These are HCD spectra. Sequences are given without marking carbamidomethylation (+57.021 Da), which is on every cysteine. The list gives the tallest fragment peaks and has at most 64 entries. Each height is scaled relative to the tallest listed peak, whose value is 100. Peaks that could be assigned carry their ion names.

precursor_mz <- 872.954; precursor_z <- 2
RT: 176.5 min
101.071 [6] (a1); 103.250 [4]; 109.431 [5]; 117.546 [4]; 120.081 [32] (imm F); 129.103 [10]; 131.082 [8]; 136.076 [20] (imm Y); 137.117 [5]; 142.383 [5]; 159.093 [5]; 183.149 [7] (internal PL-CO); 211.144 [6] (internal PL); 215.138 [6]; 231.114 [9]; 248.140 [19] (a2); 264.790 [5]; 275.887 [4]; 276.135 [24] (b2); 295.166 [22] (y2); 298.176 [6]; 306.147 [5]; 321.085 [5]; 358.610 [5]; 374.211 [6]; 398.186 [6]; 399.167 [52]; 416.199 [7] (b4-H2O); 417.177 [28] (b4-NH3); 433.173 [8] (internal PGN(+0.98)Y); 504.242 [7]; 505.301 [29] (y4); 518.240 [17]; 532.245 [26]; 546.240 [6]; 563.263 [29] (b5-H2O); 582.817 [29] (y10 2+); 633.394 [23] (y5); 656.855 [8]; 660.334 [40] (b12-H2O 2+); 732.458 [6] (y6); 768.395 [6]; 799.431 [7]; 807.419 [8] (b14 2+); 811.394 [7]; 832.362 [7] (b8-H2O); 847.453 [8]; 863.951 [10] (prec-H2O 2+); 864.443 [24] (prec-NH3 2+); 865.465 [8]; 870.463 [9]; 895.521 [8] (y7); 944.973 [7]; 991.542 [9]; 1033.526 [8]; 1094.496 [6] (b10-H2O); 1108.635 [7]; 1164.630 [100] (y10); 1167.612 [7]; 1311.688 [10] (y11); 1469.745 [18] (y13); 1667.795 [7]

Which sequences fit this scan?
{"QFGTFPGN(+0.98)YVKPLYL": "almost certain, 99%"}

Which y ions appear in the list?
y2, y4, y5, y6, y7, y10, y11 and y13.

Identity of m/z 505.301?
Ion: y4. m/z: 505.301. Corresponds to the last 4 residues (PLYL), charge 1+.